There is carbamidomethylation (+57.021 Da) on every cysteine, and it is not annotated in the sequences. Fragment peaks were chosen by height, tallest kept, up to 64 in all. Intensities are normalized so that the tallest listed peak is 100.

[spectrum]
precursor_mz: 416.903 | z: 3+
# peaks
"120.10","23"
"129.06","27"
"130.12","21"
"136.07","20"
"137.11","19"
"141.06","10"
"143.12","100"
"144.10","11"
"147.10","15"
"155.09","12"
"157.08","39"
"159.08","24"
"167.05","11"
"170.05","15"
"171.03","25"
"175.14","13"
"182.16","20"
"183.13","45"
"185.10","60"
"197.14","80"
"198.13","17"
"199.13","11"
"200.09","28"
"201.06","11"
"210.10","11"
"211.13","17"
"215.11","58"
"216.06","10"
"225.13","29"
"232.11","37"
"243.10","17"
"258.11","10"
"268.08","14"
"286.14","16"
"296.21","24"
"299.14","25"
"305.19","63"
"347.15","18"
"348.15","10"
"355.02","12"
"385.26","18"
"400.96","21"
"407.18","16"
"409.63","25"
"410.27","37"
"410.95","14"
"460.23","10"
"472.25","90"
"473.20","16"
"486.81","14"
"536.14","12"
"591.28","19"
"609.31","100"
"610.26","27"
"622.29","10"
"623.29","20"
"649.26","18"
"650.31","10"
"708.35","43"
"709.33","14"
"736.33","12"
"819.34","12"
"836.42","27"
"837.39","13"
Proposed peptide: ELGIQVHSVTR(+10.01) (0.99)
Modified residues: a heavy SILAC label on R11; Chemical formula: C47[13C]6H91N13[15N]4O17; Monoisotopic mass: 1247.6862 Da; Bonds covered: 8 of 10; Species: Homo sapiens
Fragment annotation:
- 167.05: y1-H2O
- 185.10: y1
- 215.11: a2
- 225.13: b2-H2O
- 243.10: b2
- 286.14: y2
- 305.19: y5^2
- 385.26: y3
- 472.25: y4
- 473.20: y4 13C
- 609.31: y5
- 610.26: y5 13C
- 622.29: b6-H2O
- 708.35: y6
- 709.33: y6 13C
- 836.42: y7
- 837.39: y7 13C

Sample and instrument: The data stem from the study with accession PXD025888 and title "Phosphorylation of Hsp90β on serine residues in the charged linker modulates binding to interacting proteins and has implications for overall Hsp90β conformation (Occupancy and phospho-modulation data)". The sample was taken from Homo sapiens. Measurements were performed with Orbitrap Fusion as the instrument. The fragment scans are low resolution (about ±0.5 m/z).